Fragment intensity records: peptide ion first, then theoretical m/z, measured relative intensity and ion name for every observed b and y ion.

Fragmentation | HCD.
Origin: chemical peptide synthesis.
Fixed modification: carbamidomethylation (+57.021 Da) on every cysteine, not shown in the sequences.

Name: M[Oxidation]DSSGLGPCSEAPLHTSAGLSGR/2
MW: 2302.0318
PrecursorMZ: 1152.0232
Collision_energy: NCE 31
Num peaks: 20
232.140 5 y2
263.070 7 b2
319.172 7 y3
489.278 15 y5
560.315 8 y6
647.347 33 y7
748.395 37 y8
820.396 20 y16++
848.907 33 y17++
885.454 38 y9
905.449 8 y18++
933.960 17 y19++
977.476 7 y20++
1020.992 31 y21++
1095.591 100 y11
1166.628 35 y12
1295.670 6 y13
1382.702 16 y14
1639.786 28 y16
1696.807 37 y17

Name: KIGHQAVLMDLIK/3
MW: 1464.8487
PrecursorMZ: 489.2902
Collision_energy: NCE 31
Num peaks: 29
147.113 67 y1
187.144 7 y3++
218.637 12 b4++
242.186 10 b2
260.197 31 y2
282.666 34 b5++
310.178 15 y5++
318.185 60 b6++
366.720 8 y6++
367.719 30 b7++
373.281 20 y3
424.261 13 b8++
436.267 33 b4
488.308 30 y4
489.781 73 b9++
547.295 51 b10++
564.325 9 b5
584.331 30 y10++
603.837 14 b11++
612.842 24 y11++
619.348 58 y5
635.362 30 b6
669.384 28 y12++
732.432 100 y6
734.431 33 b7
831.501 47 y7
902.538 27 y8
1030.597 14 y9
1093.582 14 b10

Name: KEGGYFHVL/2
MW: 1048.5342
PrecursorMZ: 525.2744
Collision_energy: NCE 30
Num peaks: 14
132.102 2 y1
231.170 15 y2
258.145 3 b2
315.166 1 b3
368.229 10 y3
410.193 100 b7++
459.727 28 b8++
461.227 1 y8++
515.298 4 y4
535.251 2 b5
682.320 29 b6
792.404 20 y7
819.378 35 b7
921.446 15 y8

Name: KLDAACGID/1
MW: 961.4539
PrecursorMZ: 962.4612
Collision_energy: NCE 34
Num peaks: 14
242.186 15 b2
247.129 6 y2
304.150 2 y3
357.213 62 b3
428.250 58 b4
464.181 33 y4
499.287 100 b5
535.218 7 y5
606.255 4 y6
659.318 53 b6
716.340 59 b7
721.282 2 y7
829.424 86 b8
834.366 3 y8

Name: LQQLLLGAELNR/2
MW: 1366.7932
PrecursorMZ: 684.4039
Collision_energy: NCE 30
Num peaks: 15
175.119 5 y1
242.150 46 b2
289.162 3 y2
370.208 35 b3
402.246 7 y3
483.293 18 b4
531.289 8 y4
596.377 12 b5
602.326 14 y5
659.347 100 y6
709.461 3 b6
772.431 77 y7
885.515 65 y8
998.599 43 y9
1126.658 57 y10

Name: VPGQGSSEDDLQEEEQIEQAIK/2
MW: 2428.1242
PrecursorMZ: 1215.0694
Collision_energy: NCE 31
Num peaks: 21
147.113 27 y1
260.197 25 y2
331.234 24 y3
459.293 29 y4
588.335 50 y5
701.419 25 y6
742.337 14 b8
829.478 21 y7
857.364 25 b9
958.520 13 y8
972.391 29 b10
1085.475 42 b11
1087.563 23 y9
1165.535 100 y21++
1213.533 36 b12
1216.606 36 y10
1344.664 30 y11
1457.748 18 y12
1572.775 22 y13
1687.802 16 y14
1728.719 13 b16

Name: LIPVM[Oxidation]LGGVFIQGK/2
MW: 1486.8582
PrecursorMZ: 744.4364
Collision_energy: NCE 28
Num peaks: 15
204.134 4 y2
227.175 3 b2
332.193 3 y3
445.277 2 y4
533.292 3 y10++
582.826 2 y11++
592.345 3 y5
631.352 100 y12++
687.894 2 y13++
748.435 3 y7
805.457 14 y8
918.541 9 y9
1065.576 11 y10
1164.645 2 y11
1261.697 11 y12

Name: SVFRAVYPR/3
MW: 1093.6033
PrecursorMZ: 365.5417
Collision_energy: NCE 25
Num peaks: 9
175.119 2 y1
187.108 4 b2
272.172 4 y2
381.224 2 y6++
435.235 4 y3
454.759 100 y7++
504.293 8 y8++
561.314 1 b5
605.341 2 y5

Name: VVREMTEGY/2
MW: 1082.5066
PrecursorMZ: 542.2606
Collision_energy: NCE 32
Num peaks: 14
182.081 100 y1
199.144 3 b2
239.103 65 y2
355.245 7 b3
358.692 2 b6++
423.213 1 b7++
451.724 3 b8++
484.288 7 b4
615.328 16 b5
716.376 25 b6
845.419 71 b7
885.377 22 y7
902.440 55 b8
984.445 6 y8

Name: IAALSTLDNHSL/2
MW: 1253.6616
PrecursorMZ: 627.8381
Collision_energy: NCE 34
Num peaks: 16
110.071 6 imm(H)
132.102 5 y1
185.128 100 b2
219.134 2 y2
256.166 80 b3
356.193 22 y3
369.250 4 b4
470.236 13 y4
562.291 1 b11++
585.263 17 y5
698.347 13 y6
799.394 17 y7
886.427 45 y8
999.511 14 y9
1070.548 20 y10
1141.585 12 y11

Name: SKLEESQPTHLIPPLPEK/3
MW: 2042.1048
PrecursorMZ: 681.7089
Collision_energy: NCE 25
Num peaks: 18
216.134 8 b2
329.218 2 b3
373.208 5 y3
458.261 1 b4
522.316 1 y9++
569.280 4 b10++
621.366 2 y11++
625.822 8 b11++
680.398 16 y6
682.364 100 b12++
728.912 3 y13++
793.433 2 y14++
793.482 2 y7
835.959 2 b15++
857.954 7 y15++
906.566 2 y8
914.496 12 y16++
1363.722 2 b12

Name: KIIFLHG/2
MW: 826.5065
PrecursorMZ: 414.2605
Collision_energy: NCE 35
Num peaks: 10
213.098 100 y2
242.186 6 b2
326.182 23 y3
355.270 2 b3
376.745 1 b6++
473.251 15 y4
502.339 3 b4
586.335 27 y5
615.423 5 b5
699.419 10 y6

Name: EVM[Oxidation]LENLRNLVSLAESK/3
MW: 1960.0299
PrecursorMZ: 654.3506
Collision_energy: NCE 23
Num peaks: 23
229.118 14 b2
234.145 10 y2
317.674 3 y6++
363.187 2 y3
367.208 7 y7++
376.154 7 b3
434.225 10 y4
547.309 10 y5
558.279 2 b9++
558.822 15 y10++
614.821 12 b10++
615.364 19 y11++
634.341 92 y6
664.356 8 b11++
672.386 51 y12++
707.872 2 b12++
733.409 53 y7
736.907 76 y13++
793.449 100 y14++
845.407 7 b7
846.493 3 y8
866.967 78 y15++
960.536 8 y9